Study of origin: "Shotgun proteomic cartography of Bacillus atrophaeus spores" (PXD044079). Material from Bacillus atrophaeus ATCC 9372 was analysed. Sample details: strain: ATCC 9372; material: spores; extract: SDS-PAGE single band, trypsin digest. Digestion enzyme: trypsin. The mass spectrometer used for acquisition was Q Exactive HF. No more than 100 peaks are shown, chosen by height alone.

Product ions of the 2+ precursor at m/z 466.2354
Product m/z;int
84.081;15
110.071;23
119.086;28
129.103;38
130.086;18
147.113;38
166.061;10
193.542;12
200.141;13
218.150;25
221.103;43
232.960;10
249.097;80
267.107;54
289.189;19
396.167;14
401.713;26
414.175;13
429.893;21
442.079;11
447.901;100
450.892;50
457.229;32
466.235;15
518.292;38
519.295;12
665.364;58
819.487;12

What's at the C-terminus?
K, lysine.

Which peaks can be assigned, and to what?
y1 +K	147.113
y2 +A	218.150
y3 +A	289.189
y5 +TQ	518.292
y6 +F	665.364
y7^2 +H	401.713
b2 +EH	267.107
b3 +F	414.175
y1-H2O	129.103
y1-NH3	130.086
y2-H2O	200.141
b2-H2O	249.097
b3-H2O	396.167
precursor-H2O^2	457.229
precursor^2	466.235
imm K-NH3	84.081
imm H	110.071
y5+i	519.295

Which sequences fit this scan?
{"EHFTQAAK": "confident"}

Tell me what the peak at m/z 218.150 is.
m/z 218.150 corresponds to y2, i.e. the last 2 residues (AK), charge 1+.

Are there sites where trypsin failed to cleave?
No.

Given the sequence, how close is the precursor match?
The calculated m/z equals 466.2352; accordingly, the error equals +0.3 ppm.

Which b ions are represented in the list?
b2 and b3.